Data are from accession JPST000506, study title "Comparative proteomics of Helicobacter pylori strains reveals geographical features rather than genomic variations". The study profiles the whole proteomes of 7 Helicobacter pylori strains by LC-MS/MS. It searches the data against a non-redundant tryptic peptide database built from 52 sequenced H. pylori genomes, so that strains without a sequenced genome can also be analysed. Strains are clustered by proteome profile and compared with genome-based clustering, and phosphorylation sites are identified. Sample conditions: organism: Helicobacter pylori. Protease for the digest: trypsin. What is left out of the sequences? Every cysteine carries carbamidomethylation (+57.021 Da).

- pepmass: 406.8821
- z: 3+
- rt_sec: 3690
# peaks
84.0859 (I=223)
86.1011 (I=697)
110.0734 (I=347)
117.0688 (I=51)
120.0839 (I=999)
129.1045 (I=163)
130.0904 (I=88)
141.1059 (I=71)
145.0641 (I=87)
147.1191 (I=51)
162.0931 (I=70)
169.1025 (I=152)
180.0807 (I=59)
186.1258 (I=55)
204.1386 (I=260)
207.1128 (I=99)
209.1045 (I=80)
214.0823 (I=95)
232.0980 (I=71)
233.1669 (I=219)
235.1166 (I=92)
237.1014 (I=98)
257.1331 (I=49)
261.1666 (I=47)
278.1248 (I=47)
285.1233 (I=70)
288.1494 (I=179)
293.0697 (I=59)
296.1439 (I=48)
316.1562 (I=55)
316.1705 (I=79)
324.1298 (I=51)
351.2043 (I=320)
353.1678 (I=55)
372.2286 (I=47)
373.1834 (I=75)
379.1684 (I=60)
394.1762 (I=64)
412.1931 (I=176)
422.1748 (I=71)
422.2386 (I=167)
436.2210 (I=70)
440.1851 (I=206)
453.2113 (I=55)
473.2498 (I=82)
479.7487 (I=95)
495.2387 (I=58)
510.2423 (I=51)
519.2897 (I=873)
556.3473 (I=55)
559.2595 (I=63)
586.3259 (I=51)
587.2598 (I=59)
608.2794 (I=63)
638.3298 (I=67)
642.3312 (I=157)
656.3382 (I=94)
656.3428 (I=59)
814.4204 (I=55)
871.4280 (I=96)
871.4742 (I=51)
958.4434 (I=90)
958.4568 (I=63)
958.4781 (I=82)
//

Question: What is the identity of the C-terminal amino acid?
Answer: K = lysine.

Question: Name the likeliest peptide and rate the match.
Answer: IFSGSAHPAFGK, probability 0.99

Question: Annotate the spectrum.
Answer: 351.2043 y3, 422.2386 y4, 519.2897 y5, 656.3428 y6, 814.4204 y8, 871.4280 y9, 436.2210 y9^2+, 958.4781 y10, 479.7487 y10^2+, 233.1669 a2, 373.1834 internal PAFG, 110.0734 imm H

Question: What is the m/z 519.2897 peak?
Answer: The ion y5 accounts for m/z 519.2897: the last 5 residues (PAFGK), charge 1+.

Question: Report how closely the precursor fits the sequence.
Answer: Compared with the calculated m/z (406.8804), the error amounts to +4.2 ppm.